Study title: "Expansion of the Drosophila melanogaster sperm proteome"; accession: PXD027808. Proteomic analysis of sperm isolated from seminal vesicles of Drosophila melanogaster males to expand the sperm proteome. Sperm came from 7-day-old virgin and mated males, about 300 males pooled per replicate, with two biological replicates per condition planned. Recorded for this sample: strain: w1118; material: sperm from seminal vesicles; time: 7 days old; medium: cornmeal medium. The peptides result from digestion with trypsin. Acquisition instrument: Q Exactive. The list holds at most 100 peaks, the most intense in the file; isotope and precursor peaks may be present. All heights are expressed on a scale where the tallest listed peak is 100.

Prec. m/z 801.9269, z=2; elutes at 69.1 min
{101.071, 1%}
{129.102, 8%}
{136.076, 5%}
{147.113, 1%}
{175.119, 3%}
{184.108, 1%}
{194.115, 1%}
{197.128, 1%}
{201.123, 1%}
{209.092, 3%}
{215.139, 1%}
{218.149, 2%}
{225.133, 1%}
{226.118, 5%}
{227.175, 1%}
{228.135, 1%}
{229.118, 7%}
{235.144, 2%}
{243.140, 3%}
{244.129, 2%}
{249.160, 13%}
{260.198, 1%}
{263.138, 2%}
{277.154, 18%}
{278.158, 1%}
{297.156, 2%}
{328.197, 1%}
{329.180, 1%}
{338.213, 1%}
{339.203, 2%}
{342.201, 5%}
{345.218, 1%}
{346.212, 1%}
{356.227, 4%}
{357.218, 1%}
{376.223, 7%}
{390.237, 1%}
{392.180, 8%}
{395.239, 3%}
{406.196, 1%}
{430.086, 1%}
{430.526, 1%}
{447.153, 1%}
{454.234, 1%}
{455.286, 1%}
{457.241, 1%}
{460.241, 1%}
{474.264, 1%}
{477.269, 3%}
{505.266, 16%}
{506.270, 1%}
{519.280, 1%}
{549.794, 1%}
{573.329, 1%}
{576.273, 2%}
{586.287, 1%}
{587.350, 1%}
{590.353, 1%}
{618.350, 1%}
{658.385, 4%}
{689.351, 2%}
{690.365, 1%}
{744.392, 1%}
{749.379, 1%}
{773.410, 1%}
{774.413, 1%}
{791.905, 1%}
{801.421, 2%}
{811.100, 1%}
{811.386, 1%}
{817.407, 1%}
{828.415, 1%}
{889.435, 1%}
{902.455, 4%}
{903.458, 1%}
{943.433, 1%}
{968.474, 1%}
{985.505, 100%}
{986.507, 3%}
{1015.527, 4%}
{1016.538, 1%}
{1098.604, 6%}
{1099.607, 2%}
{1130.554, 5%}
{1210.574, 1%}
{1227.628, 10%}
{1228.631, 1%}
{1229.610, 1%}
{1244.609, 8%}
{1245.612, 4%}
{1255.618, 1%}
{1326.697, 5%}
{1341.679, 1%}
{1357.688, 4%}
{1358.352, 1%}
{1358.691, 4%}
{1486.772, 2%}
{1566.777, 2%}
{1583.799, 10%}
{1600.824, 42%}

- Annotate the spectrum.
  {"101.071": "imm Q", "136.076": "imm Y", "175.119": "y1", "201.123": "internal VE-CO", "229.118": "internal VE", "235.144": "internal YV-CO", "249.160": "a2", "263.138": "internal YV", "277.154": "b2", "278.158": "b2+i", "297.156": "internal PAQ", "342.201": "internal VEI", "376.223": "b3", "392.180": "internal YVE", "477.269": "a4", "505.266": "b4", "506.270": "b4+i", "549.794": "y10²⁺", "576.273": "y5", "590.353": "a5", "618.350": "b5", "689.351": "y6", "817.407": "y7", "968.474": "y9-NH3", "985.505": "y9", "986.507": "y9+i", "1227.628": "y11", "1228.631": "y11+i", "1326.697": "y12"}

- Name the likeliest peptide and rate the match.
  - IYVEIPAQLANTDR: 99%
Probable co-eluting peptide: NKLNDLEDALQQAK/2 at m/z 800.42, with y1 147.113, y2 218.149, b3 356.227, y4 474.264, y5 587.350, y6 658.385, y7 773.410, y8 902.455, y11 1244.609, y12 1357.688